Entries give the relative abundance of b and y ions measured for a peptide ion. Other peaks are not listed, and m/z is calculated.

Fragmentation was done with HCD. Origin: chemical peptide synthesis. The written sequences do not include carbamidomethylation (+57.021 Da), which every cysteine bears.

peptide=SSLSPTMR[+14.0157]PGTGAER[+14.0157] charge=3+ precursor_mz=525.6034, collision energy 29
175.0713 6 b2
189.1346 3 y1
288.1554 4 b3
375.1874 5 b4
501.7611 3 y9^2
552.2849 7 y10^2
600.8113 100 y11^2
629.3165 1 b13^2
644.3273 69 y12^2
700.8694 26 y13^2
701.3577 15 y7
744.3854 2 y14^2

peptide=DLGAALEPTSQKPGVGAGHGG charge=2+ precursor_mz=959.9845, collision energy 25
270.1197 6 y3
286.1397 11 b3
327.1411 6 y4
357.1768 17 b4
428.2140 33 b5
455.1997 11 y6
541.2980 33 b6
625.3178 28 y14^2
670.3406 56 b7
689.8391 11 y15^2
708.3423 50 y9
746.3812 17 y16^2
781.8997 22 y17^2
817.4183 6 y18^2
836.4373 11 y10
845.9290 22 y19^2
893.9578 28 b19^2
902.4710 17 y20^2
922.4685 6 b20^2
1051.5280 6 y12
1249.6284 100 y14
1378.6710 17 y15

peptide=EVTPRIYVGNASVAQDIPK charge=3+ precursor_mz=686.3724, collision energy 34
147.1128 34 y1
229.1183 16 b2
244.1656 100 y2
330.1660 3 b3
357.2496 11 y3
472.2766 6 y4
565.3036 8 b10^2
583.3198 6 b5
600.3351 13 y5
600.8222 5 b11^2
644.3383 3 b12^2
671.3723 47 y6
696.4039 5 b6
770.4407 19 y7
857.4727 29 y8
859.4672 14 b7
864.4756 7 y16^2
914.9995 9 y17^2
928.5098 10 y9
958.5356 11 b8
1015.5571 19 b9
1042.5527 5 y10
1099.5742 3 y11
1129.6000 10 b10
1200.6372 4 b11

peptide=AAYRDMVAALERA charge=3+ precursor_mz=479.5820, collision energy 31
143.0815 12 b2
244.6450 7 y4^2
246.1561 10 y2
280.1635 3 y5^2
289.1401 2 b5^2
315.6821 2 y6^2
375.1987 37 y3
404.1945 4 b7^2
462.2459 5 b4
488.2827 68 y4
559.3198 88 y5
566.3006 5 y10^2
577.2729 18 b5
630.3569 100 y6
647.8323 37 y11^2
683.3508 14 y12^2
708.3134 66 b6
729.4254 8 y7
807.3818 39 b7
878.4189 16 b8
949.4560 7 b9

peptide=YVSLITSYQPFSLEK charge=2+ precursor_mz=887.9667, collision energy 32
147.1128 8 y1
263.1390 47 b2
276.1554 12 y2
350.1711 40 b3
389.2395 9 y3
463.2551 11 b4
476.2715 20 y4
576.3392 4 b5
623.3399 3 y5
720.3926 100 y6
848.4512 7 y7
927.4822 1 b8
1011.5146 14 y8
1098.5466 25 y9
1199.5942 61 y10
1312.6783 21 y11
1425.7625 5 y12
1512.7944 14 y13

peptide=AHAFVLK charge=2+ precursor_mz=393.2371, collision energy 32
147.1128 52 y1
209.1033 100 b2
260.1969 36 y2
280.1404 47 b3
357.7185 37 y6^2
359.2653 10 y3
427.2088 37 b4
506.3337 9 y4
526.2772 25 b5
577.3708 30 y5
639.3613 2 b6
714.4297 3 y6

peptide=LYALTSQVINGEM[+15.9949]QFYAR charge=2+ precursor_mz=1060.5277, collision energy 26
175.1190 16 y1
246.1561 23 y2
277.1547 40 b2
348.1918 78 b3
409.2194 24 y3
461.2758 14 b4
556.2878 18 y4
562.3235 12 b5
649.3555 5 b6
684.3464 14 y5
777.4141 16 b7
831.3818 14 y6
876.4825 31 b8
960.4244 12 y7
989.5666 10 b9
1017.4459 50 y8
1131.4888 68 y9
1244.5729 100 y10
1343.6412 45 y11
1471.6998 29 y12
1558.7318 32 y13
1659.7795 29 y14

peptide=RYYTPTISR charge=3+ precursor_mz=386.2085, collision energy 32
175.1190 100 y1
262.1510 35 y2
287.1714 13 y5^2
320.1717 60 b2
375.2350 51 y3
476.2827 77 y4
483.2350 81 b3
573.3355 64 y5
584.2827 42 b4
782.3832 4 b6

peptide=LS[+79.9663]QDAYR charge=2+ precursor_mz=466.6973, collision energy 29
175.1190 31 y1
281.0897 10 b2
338.1823 26 y2
409.2194 84 y3
524.2463 100 y4
652.3049 48 y5
819.3033 21 y6

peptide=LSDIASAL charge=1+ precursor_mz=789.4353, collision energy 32
132.1019 2 y1
201.1234 23 b2
203.1390 8 y2
290.1711 3 y3
316.1503 100 b3
429.2344 12 b4
500.2715 10 b5
587.3035 7 b6
658.3406 5 b7

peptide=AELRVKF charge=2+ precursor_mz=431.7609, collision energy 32
166.0863 100 y1
201.0870 30 b2
294.1812 8 y2
331.7210 9 y5^2
349.2214 7 b6^2
396.2423 7 y6^2
470.2722 36 b4
549.3508 15 y4
569.3406 18 b5
662.4348 85 y5
697.4355 64 b6
791.4774 25 y6

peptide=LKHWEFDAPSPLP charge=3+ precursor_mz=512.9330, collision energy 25
116.0706 100 y1
229.1547 9 y2
242.1863 1 b2
514.2534 6 b8^2
562.7798 8 b9^2
606.2958 64 b10^2
654.8222 39 b11^2
694.3671 2 b5
711.3643 62 b12^2
712.3539 10 y12^2
841.4355 1 b6
956.4625 2 b7
1027.4996 7 b8
1124.5524 2 b9
1211.5844 7 b10

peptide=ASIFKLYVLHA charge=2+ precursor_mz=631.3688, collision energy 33
227.1139 100 y2
272.1605 24 b3
340.1979 23 y3
422.2580 9 y7^2
439.2664 16 y4
495.7922 12 y8^2
547.3239 7 b5
602.3297 25 y5
660.4079 16 b6
715.4138 30 y6
823.4713 16 b7
843.5087 24 y7
922.5397 25 b8
990.5771 14 y8
1035.6238 24 b9